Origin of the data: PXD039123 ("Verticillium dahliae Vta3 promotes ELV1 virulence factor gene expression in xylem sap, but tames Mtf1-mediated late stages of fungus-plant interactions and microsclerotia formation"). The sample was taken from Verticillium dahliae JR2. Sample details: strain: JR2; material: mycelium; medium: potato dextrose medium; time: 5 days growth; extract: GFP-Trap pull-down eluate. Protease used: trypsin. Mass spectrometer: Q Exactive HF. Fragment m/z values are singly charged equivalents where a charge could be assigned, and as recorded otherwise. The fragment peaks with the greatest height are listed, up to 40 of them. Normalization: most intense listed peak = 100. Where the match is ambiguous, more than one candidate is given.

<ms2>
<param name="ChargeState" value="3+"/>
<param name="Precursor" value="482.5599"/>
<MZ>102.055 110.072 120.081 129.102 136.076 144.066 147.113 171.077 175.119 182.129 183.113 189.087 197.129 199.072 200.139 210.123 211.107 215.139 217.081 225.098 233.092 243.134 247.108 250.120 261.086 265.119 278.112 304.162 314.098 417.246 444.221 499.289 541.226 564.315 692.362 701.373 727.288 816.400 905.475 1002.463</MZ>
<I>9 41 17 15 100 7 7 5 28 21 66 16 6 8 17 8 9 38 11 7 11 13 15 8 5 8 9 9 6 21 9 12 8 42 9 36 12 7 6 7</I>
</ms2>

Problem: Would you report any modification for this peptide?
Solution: No, none.

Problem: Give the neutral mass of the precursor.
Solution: First m/z − 1.00728, then × 3: 1444.658 Da.

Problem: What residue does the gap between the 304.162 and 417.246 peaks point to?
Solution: With a residue mass of 113.084, leucine or isoleucine (L/I) matches the gap of 113.084.

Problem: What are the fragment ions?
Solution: 175.119 y1 +R, 304.162 y2 +E, 417.246 y3 +I, 564.315 y4 +F, 701.373 y5 +H, 816.400 y6 +D, 444.221 y7 2+ +A, 1002.463 y8 +D, 210.123 b2-H2O, 211.107 b2-NH3, 541.226 b5-H2O, 727.288 b7-H2O, 200.139 a2, 102.055 imm(E), 110.072 imm(H), 120.081 imm(F)

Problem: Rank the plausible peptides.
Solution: QVDTDADHFIER
Probability: 99%